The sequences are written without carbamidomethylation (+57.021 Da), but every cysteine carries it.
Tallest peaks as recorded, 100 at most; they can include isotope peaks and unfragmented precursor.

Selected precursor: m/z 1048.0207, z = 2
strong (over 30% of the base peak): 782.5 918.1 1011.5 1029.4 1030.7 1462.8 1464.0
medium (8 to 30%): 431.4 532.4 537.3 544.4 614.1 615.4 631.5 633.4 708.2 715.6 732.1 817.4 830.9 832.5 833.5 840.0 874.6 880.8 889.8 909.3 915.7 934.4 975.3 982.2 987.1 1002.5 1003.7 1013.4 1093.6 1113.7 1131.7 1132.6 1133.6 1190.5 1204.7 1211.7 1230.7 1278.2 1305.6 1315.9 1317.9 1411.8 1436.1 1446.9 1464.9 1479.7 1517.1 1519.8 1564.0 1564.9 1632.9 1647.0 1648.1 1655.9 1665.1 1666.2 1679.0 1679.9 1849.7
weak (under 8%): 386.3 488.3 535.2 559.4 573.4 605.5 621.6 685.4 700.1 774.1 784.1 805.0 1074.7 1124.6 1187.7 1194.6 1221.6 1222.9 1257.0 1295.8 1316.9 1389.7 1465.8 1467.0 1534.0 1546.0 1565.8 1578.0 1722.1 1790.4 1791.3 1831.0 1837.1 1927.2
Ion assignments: y13 1462.8, y17 2+ 918.1, y14 2+ 782.5, y13 iso1 1464.0, y15 1679.0, b6 633.4, y10 1131.7, y14 1564.0, y9 1002.5, y4 431.4, y10 iso1 1132.6, y15 iso1 1679.9, b15 1665.1, y13 2+ 732.1, b6-H2O 615.4, y5 544.4, y8 874.6, y6 631.5, y16 2+ 889.8, b15-H2O 1647.0, b15 iso1 1666.2, y15 2+ 840.0, b11-NH3 1204.7, b8 817.4, b10 1093.6, y14 iso1 1564.9, y10-H2O 1113.7, b5 532.4, y14-H2O 1546.0, a6 605.5, b11 1221.6, b16 1722.1
Possible identities:
1) LFGVDTPSFEQNESIGNLK - 0.99
PTMs: none | Precursor mass error: -0.0 ppm | Explained intensity: 44% | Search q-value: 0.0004 | Measured neutral mass: 2094.027 Da | Residues whose order the peaks leave open: L1-F2, P7-S8, N12-E13, N17-K19

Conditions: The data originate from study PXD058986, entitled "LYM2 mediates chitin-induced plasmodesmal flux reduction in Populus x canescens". The specimen is from Populus tremula x Populus alba. Experimental condition: strain: INRA 717-1B4; material: leaf; extract: chitin bead affinity pull-down, SDS-PAGE gel slice in-gel tryptic digest. enzyme=trypsin. Instrument | LTQ Orbitrap Velos. Low-resolution MS/MS; allow 0.5 m/z on fragment masses.